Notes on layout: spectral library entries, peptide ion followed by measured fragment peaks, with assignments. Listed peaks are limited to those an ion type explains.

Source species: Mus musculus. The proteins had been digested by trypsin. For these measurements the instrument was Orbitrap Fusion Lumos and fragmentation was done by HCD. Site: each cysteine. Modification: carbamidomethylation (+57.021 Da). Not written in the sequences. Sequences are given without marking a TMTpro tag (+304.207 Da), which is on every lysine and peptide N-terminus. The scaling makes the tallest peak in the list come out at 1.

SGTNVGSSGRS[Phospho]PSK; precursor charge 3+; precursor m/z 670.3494
305.2140 (0.45) intact tag
392.2463 (0.14) b1
451.3196 (0.41) y1
538.3519 (0.15) y2
550.3149 (0.09) b3
604.3209 (0.16) b10++
635.4045 (0.93) y3
637.6890 (1.00) precursor-H3PO4+++
638.8316 (0.67) b11-H3PO4++
664.3555 (0.36) b4
735.4323 (0.10) a5
763.4269 (0.18) b5
820.4489 (0.09) b6
ID confidence: 98%